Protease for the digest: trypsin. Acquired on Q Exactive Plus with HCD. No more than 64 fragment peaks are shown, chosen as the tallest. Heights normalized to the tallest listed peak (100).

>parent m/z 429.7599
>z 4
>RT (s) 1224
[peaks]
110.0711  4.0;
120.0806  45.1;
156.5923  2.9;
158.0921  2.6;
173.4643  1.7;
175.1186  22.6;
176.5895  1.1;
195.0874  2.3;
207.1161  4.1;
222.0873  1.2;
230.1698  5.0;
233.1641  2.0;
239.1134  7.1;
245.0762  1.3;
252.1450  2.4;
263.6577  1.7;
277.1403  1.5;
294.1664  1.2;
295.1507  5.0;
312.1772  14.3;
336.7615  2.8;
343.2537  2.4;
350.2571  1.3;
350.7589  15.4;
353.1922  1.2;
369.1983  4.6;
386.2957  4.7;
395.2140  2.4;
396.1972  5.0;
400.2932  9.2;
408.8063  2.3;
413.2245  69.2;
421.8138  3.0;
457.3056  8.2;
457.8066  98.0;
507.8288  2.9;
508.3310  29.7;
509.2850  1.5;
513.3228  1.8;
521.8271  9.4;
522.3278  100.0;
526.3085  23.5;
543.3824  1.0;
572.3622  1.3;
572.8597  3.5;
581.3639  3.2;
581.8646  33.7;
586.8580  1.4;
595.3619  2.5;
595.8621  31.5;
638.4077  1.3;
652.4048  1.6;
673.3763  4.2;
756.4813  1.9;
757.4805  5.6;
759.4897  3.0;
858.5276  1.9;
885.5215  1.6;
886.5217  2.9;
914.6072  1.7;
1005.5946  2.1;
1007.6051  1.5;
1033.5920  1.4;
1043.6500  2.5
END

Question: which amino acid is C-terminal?
R, that is, arginine.

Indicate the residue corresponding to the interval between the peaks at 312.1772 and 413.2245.
Delta = 101.0473; match: threonine (T) (residue mass 101.0477).

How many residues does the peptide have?
10 residues long.

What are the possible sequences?
[TMT6plex]-LK[TMT6plex]VDEFITHR (99%)

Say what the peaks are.
- Imm-H, 110.0711
- Imm-F, 120.0806
- y2^2+, 156.5923
- y1-17, 158.0921
- y1, 175.1186
- y3^2+, 207.1161
- whole tag, 230.1698
- int. TH, 239.1134
- int. DE, 245.0762
- y4^2+, 263.6577
- y2-18, 294.1664
- y2-17, 295.1507
- y2, 312.1772
- b1, 343.2537
- b2^2+, 350.7589
- y3-18, 395.2140
- y3-17, 396.1972
- b3^2+, 400.2932
- y3, 413.2245
- b4^2+, 457.8066
- y4-17, 509.2850
- b5-18^2+, 513.3228
- b5^2+, 522.3278
- y4, 526.3085
- int. K[TMT6plex]VD, 572.3622
- b6-18^2+, 586.8580
- b6^2+, 595.8621
- b7^2+, 652.4048
- y5, 673.3763
- b4, 914.6072
- b5, 1043.6500

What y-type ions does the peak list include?
y1, y2, y3, y4 and y5.